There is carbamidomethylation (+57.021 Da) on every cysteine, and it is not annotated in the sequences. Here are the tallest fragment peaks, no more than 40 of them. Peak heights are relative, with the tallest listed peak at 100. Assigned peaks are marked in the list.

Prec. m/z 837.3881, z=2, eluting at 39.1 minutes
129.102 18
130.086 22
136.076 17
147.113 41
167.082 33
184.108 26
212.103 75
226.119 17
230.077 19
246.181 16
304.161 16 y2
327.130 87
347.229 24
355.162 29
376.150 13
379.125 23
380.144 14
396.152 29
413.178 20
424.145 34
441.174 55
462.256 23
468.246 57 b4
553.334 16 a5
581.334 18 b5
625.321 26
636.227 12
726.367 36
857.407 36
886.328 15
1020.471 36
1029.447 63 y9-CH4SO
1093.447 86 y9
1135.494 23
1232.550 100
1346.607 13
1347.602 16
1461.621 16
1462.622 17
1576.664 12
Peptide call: LPQEIPVSEDM[+15.9949]DER
How sure: uncertain, 60%
Other contenders: none of these (uncertain, 40%)
Measured neutral mass: 1672.762 Da

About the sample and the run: Recorded for this sample: organism: Metallosphaera javensis; material: whole cells; treatment: none (host monoculture). Digest: trypsin. Acquisition: HCD on Orbitrap Exploris 480.